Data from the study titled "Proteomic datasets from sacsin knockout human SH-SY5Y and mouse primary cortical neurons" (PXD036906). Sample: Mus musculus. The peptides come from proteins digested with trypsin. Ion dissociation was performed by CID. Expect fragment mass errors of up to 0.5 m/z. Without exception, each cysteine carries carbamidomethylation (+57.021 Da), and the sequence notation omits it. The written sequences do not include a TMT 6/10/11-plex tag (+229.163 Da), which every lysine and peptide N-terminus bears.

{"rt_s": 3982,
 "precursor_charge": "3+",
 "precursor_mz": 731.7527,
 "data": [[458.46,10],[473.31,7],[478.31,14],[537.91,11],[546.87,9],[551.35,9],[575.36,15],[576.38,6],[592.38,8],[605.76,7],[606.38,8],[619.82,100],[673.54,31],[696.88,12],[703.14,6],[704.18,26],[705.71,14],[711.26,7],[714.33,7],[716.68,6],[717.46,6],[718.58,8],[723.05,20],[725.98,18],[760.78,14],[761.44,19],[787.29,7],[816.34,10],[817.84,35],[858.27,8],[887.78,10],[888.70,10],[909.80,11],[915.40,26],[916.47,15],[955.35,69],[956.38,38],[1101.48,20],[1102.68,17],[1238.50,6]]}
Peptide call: SVSSLIVWHPANPAEK - 99%
Modified residues: only the fixed ones
Intensity explained: 60%
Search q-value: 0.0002
Protein: Microtubule-associated protein 1B (Map1b, P14873)
Position in protein: 468-483
Neutral mass: 2192.236 Da
Termini: one end was not made by the enzyme
Residues the ladder does not order: S1-L5, P13-E15
Peaks accounted for: [(787.29, "y5"), (858.27, "y6"), (955.35, "y7"), (478.31, "y7^2+"), (546.87, "y8^2+"), (703.14, "b5"), (816.34, "b6"), (915.40, "b7"), (1101.48, "b8"), (551.35, "b8^2+"), (1238.50, "b9"), (619.82, "b9^2+"), (704.18, "b11^2+"), (760.78, "b12^2+"), (909.80, "b15^2+"), (725.98, "p-H2O^3+"), (916.47, "b7 isotope"), (956.38, "y7 isotope")]